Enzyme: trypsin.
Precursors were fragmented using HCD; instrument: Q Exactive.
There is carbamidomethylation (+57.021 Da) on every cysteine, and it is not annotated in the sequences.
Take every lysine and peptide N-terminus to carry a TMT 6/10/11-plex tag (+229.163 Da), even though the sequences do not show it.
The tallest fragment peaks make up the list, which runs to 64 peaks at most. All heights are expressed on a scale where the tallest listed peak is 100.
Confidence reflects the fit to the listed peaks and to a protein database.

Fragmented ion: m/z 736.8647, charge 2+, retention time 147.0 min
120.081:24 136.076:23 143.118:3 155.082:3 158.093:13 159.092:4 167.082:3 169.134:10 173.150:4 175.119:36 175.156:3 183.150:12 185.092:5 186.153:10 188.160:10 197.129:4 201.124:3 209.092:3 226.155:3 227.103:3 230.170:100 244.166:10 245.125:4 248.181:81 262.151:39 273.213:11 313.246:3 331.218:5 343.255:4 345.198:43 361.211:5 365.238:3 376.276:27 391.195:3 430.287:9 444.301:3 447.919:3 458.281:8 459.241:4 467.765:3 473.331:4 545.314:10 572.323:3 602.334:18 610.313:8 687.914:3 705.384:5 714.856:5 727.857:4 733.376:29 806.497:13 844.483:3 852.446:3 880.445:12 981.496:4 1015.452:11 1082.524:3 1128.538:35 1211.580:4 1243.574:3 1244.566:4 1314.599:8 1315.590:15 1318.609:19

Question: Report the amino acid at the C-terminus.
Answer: Arginine, written R.

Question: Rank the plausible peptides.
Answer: DLSGMFTTESR (confidence 0.99)

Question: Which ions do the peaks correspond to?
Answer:
175.119  y1
262.151  y2
391.195  y3
1015.452  y9
1128.538  y10
345.198  b1
458.281  b2
545.314  b3
602.334  b4
733.376  b5
880.445  b6
981.496  b7
1211.580  b9
158.093  y1-NH3
245.125  y2-NH3
430.287  a2
705.384  a5
852.446  a6
727.857  p-H2O 2+
201.124  int(LS)
120.081  imm F
230.170  tag ion

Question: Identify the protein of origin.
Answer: Cleavage and polyadenylation specificity factor subunit 1 (CPSF1, Q10570), residues 703 to 713.